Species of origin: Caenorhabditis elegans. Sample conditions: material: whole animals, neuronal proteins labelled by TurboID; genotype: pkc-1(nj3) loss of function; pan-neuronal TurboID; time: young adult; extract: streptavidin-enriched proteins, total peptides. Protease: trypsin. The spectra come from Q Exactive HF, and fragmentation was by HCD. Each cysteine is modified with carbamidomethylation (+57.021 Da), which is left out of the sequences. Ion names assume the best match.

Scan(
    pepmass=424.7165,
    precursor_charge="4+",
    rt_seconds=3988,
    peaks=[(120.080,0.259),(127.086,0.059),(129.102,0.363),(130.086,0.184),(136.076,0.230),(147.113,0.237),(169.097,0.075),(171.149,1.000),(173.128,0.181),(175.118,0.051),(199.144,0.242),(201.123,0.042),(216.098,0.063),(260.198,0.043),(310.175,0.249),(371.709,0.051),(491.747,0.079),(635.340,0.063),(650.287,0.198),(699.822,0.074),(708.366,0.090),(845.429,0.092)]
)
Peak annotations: 147.113: y1 +K; 310.175: y2 +Y; 708.366: y6; 845.429: y7 +H; 491.747: y8(2+) +H; 650.287: y11(2+) +DSD; 699.822: y12(2+) +V; 199.144: b2 +VV; 129.102: y1-H2O; 130.086: y1-NH3; 171.149: a2; 136.076: imm(Y)
ID: VVVVDSDHHGNINYK (confidence 0.99)
Modifications: none | Formula: C74H114N22O24 | Calculated monoisotopic mass: 1694.8376 Da | Explained intensity: 77% | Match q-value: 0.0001 | Protein: Glycine cleavage system P protein (gldc-1, Q21962) | Residues: 642-656 | Residues whose order the peaks leave open: D5-D7, G10-N13